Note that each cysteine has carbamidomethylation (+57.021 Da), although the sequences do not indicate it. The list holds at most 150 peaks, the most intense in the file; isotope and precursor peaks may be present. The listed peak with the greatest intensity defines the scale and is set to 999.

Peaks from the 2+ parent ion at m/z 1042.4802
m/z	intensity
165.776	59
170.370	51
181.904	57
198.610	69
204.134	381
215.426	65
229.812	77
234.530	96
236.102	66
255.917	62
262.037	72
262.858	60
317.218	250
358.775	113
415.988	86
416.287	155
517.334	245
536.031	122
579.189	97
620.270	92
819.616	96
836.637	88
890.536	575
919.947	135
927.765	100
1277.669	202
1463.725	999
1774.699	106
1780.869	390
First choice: MDGPGYGEEEEPLYTVLGK, very likely
Share of listed intensity explained: 64%
Species: Mus musculus
Precursor neutral mass: 2082.946 Da
Residues whose order the peaks leave open: M1-G3, P4-Y6, G7-E8, P12-Y14, G18-K19
Identified fragments: 204.134 (y2), 317.218 (y3), 416.287 (y4), 517.334 (y5), 890.536 (y8), 1277.669 (y11), 1463.725 (y13), 1780.869 (y16)

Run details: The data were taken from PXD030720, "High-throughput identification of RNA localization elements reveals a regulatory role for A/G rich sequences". The sample derives from Mus musculus. Enzyme: trypsin. Which instrument? Q Exactive HF. Multiply charged fragments may be listed at their singly charged m/z, since the data were charge-deconvoluted.